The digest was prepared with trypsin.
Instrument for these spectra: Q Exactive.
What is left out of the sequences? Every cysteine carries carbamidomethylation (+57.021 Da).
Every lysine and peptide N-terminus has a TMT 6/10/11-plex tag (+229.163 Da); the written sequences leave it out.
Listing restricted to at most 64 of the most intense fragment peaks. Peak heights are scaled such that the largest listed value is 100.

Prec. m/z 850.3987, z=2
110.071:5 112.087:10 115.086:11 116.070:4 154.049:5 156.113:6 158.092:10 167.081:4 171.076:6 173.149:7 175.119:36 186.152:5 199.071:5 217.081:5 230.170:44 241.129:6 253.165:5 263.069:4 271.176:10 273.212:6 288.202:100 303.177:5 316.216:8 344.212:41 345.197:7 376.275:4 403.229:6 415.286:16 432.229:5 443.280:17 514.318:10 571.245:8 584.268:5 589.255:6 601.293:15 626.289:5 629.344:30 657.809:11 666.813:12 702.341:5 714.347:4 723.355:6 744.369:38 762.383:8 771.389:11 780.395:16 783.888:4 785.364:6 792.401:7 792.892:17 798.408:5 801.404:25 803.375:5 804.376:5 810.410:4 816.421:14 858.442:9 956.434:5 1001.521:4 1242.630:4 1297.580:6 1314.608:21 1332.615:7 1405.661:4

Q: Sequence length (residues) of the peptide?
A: Peptide length = 12 residues.

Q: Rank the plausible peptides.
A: NVADDTRS(+79.97)EDLR
Match confidence: 0.98
Not ruled out: n/a

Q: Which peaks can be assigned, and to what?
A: immonium R-NH3 112.087, y1-NH3 158.092, y1 175.119, DT-H2O internal 199.071, DT internal 217.081, intact tag 230.170, y2-NH3 271.176, y2 288.202, a1 316.216, b1 344.212, y3 403.229, a2 415.286, b2 443.280, b3 514.318, y5-H3PO4 601.293, b4 629.344, b10-H3PO4²⁺ 657.809, b11-H3PO4²⁺ 714.347, b5 744.369, precursor-H3PO4²⁺ 801.404, y7-H3PO4 858.442, b7 1001.521, b10-H3PO4 1314.608

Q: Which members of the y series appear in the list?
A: y1, y2 and y3.

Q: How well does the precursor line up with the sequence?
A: The deviation from the calculated m/z of 850.3961 is +3.0 ppm.